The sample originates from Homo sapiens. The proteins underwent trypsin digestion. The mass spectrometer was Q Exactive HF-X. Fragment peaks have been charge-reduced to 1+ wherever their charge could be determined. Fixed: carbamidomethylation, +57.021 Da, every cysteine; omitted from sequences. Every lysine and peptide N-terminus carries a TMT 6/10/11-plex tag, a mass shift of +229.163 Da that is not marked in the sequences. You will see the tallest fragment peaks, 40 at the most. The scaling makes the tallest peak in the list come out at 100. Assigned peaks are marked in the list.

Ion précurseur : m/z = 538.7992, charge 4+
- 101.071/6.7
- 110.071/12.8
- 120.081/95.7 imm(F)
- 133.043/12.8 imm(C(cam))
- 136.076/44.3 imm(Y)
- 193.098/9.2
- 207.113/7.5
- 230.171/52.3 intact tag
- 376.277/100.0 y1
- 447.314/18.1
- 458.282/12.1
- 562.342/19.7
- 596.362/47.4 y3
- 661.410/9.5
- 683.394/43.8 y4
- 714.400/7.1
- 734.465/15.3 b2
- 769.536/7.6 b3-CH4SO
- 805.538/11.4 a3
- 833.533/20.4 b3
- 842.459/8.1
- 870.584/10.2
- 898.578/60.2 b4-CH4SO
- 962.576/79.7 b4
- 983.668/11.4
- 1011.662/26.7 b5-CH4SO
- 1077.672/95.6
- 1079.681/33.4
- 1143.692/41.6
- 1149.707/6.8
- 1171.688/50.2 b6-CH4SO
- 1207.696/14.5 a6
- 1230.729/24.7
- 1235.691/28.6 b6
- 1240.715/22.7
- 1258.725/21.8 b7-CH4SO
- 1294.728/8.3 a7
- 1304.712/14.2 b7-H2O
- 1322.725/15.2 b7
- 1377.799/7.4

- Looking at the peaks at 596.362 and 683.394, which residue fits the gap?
  Delta = 87.032; match: serine (S) (residue mass 87.032).

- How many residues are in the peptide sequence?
  The peptide is 12 residues long.

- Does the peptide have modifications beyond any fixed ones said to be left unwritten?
  Yes, namely oxidation on M1.

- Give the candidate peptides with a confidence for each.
  M[+15.9949]KVELCSFSGYK (0.99)

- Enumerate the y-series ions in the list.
  y1, y3 and y4.